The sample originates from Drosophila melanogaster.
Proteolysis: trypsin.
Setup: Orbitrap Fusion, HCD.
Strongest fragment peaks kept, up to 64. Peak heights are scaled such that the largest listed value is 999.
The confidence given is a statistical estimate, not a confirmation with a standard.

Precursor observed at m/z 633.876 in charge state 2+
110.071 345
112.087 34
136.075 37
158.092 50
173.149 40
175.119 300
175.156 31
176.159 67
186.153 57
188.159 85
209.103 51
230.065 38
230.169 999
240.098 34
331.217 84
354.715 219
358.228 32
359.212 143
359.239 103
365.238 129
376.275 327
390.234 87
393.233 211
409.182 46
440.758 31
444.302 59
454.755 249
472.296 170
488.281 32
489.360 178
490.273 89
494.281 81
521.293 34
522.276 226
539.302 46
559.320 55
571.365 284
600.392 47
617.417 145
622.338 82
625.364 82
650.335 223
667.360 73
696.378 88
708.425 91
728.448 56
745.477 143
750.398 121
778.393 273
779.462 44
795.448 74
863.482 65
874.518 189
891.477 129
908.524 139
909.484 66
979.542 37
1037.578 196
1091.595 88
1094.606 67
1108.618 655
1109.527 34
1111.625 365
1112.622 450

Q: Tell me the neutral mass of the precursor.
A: (m/z − 1.00728) × 2 = 1265.737 Da.

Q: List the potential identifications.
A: (tmt)-ELVHAEALR (confidence 90%)

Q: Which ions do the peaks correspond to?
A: imm. H = 110.07, imm. R-NH3 = 112.09, y1-NH3+ = 158.09, y1+ = 175.12, tag ion = 230.17, a1+ = 331.22, b4++ = 354.72, b1+ = 359.21, y3+ = 359.24, b5++ = 390.23, internal-HAEA = 409.18, a2+ = 444.30, b6++ = 454.76, b2+ = 472.30, y4+ = 488.28, b7++ = 490.27, y5+ = 559.32, b3+ = 571.37, precursor-NH3++ = 625.36, y6+ = 696.38, b4+ = 708.43, b5+ = 779.46, y7+ = 795.45, y8+ = 908.52, b7+ = 979.54

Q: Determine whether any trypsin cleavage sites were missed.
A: Missed sites: 0.